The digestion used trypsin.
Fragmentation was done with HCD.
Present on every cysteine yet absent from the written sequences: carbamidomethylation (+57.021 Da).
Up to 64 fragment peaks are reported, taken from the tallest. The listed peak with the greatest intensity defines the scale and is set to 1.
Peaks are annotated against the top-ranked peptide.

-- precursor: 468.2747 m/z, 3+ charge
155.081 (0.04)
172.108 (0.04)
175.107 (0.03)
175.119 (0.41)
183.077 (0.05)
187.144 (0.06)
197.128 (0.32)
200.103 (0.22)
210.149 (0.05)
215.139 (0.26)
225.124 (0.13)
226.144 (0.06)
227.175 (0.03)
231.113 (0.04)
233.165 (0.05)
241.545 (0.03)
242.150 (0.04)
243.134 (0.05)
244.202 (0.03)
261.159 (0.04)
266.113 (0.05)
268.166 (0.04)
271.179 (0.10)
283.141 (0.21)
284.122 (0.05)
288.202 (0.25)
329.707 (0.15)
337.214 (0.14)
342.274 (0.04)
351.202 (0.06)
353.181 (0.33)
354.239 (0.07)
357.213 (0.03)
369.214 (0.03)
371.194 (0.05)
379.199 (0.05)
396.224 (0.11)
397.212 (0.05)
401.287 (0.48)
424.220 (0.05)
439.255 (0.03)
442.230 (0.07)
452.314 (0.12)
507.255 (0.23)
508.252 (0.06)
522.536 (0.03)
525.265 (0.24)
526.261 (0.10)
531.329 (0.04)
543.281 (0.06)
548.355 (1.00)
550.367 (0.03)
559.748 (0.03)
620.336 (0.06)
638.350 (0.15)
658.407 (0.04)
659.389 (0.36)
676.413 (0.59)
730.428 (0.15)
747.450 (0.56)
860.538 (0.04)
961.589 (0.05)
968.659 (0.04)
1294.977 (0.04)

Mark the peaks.
y4 = 548.36; y5 = 676.41; y6 = 747.45; y3 = 401.29; y1 = 175.12; y5-NH3 = 659.39; b3-H2O = 353.18; a2 = 215.14; y2 = 288.20; b5-H2O = 525.27; int QA = 200.10; y6-NH3 = 730.43; b6-H2O = 638.35; b2-H2O = 225.12; y2-NH3 = 271.18; b4 = 442.23; b5 = 543.28; b4-H2O = 424.22; b2 = 243.13; int FL-CO = 233.17; b3 = 371.19; y8 = 961.59; y7 = 860.54; int FL = 261.16; int QA-CO = 172.11; y4-NH3 = 531.33; int IQ = 242.15; int ATIA = 357.21; int LI = 227.18

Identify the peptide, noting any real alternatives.
EIQATIAQFLIR
Confidence: very likely, 90%
Other contenders: EIQATIAQFLLR (long shot, 10%)

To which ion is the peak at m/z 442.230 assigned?
The peak at m/z 442.230 belongs to b4, i.e. the first 4 residues (EIQA), charge 1+.

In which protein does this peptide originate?
Ribosome-binding factor A (rbfA, Q6MMS5, Bdellovibrio bacteriovorus), residues 16 to 27.

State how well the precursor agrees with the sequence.
Taking 468.2733 as the calculated m/z, the error equals +3.0 ppm.

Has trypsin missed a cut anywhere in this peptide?
No site was missed.